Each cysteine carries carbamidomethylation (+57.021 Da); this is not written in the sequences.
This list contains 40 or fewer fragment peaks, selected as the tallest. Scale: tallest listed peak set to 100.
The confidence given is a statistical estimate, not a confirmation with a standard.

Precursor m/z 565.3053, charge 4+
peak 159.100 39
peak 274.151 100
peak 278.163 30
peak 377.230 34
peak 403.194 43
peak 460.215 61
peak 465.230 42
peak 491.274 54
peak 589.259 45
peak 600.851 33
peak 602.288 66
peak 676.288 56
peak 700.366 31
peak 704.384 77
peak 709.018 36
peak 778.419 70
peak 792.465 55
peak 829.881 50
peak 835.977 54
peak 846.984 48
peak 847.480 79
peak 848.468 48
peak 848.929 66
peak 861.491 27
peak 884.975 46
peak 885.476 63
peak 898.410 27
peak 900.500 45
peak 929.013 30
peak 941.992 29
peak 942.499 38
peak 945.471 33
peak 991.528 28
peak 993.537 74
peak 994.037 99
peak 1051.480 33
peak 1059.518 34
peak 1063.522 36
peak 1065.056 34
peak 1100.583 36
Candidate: QQEGESRLNLVQRNVNVFK [confident, 99%]
Modifications: none; Molecular formula: C96H160N32O31; Calculated mass: 2257.1927 Da; Error: -0.3 ppm; Backbone bonds with an ion: 13 of 18; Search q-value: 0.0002; Source protein: L-lactate dehydrogenase B chain (Ldhb, P16125); Location: 101-119; Organism: Mus musculus; Measured neutral mass: 2257.192 Da; Stretches of unproven order: R7-L8, L10-Q12, N14-V15
Peaks accounted for: c2 = 274.151, z2 = 278.163, z3 = 377.230, c3 = 403.194, c4 = 460.215, z4 = 491.274, c5 = 589.259, z10(2+) = 600.851, c6 = 676.288, c12(2+) = 700.366, z6 = 704.384, c13(2+) = 778.419, z13(2+) = 792.465, z14(2+) = 835.977, z7+1 = 861.491, c15(2+) = 884.975, c15(2+) isotope = 885.476, z15(2+) = 900.500, z16(2+) = 929.013, c16(2+) = 941.992, c16(2+) isotope = 942.499, c8 = 945.471, c17(2+) = 991.528, z17(2+) = 993.537, z17(2+) isotope = 994.037, c9 = 1059.518, c18(2+) = 1065.056

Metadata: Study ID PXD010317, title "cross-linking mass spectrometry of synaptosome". Material from Mus musculus was analysed. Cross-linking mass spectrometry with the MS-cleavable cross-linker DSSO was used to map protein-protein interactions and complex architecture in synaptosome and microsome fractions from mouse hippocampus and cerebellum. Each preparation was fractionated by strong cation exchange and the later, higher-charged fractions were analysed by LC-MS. Peptides were produced with trypsin as the protease. These are ETD spectra acquired on LTQ Orbitrap Elite.